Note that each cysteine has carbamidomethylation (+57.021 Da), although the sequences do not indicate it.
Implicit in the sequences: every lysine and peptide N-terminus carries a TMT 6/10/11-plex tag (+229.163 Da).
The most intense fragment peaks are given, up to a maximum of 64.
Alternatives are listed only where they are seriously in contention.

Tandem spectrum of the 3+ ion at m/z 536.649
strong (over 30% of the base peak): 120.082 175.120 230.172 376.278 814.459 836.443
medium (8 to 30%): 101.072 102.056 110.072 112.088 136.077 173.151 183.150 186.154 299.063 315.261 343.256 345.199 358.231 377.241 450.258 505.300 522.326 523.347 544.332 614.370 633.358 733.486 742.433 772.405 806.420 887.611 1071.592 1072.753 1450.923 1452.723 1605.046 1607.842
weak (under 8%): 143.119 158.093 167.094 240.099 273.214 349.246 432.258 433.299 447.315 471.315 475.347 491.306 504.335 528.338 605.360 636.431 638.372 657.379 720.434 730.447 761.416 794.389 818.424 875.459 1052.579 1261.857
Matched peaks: 101.072 immonium Q, 120.082 immonium F, 230.172 cleaved tag, 349.246 a1, 376.278 y1, 377.241 b1, 505.300 b2, 523.347 y2, 605.360 a3, 633.358 b3, 636.431 y3, 733.486 y4, 761.416 b4, 875.459 b5
Proposed sequence: FQQQNPLFK (confidence 99%)
PTMs: only the fixed ones | Chemical formula: C70[13C]8H120N16[15N]2O18 | Explained intensity: 35% | Source protein: Small ribosomal subunit protein bS18 (rpsR, Q0K9E7) | Position in protein: 14-22 | Protein's organism: Cupriavidus necator | Order taken from the database: none

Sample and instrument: The sample material stems from Cupriavidus necator H16. The digestion used trypsin. What were the spectra measured on? Q Exactive. Where isotope peaks gave a fragment's charge, it was converted to its singly charged m/z.